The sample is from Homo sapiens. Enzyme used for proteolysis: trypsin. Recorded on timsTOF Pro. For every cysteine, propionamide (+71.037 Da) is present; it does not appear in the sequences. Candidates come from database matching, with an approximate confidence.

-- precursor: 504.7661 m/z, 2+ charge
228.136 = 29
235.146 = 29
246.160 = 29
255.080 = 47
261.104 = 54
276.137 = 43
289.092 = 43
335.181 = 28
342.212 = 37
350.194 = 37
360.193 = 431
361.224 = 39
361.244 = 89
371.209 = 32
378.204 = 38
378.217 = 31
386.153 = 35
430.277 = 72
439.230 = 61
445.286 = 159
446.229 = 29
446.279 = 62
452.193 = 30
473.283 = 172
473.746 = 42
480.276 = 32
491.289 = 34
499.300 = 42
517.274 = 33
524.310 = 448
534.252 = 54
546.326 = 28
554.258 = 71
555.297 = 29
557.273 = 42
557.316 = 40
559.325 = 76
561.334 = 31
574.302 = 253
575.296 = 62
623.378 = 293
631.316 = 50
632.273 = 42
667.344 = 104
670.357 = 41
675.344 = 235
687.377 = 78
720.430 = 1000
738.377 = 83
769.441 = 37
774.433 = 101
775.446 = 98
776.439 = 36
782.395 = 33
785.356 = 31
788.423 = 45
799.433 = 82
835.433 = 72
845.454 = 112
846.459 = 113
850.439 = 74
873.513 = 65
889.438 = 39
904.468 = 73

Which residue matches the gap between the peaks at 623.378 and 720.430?
Subtraction gives 97.052, which matches the residue mass of proline (P) (97.053).

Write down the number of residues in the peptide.
8 residues long.

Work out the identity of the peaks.
361.244 [y3] | 524.310 [y4] | 623.378 [y5] | 720.430 [y6] | 289.092 [b2] | 386.153 [b3] | 439.230 [y7-NH3++] | 261.104 [a2] | 360.193 [int PVY] | 378.204 [int YIT]

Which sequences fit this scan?
NCPVYITK
Reliability: 0.90

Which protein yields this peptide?
Dihydropyrimidinase-related protein 1 (CRMP1, Q14194), residues 247 to 254.

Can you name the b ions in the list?
b2 and b3.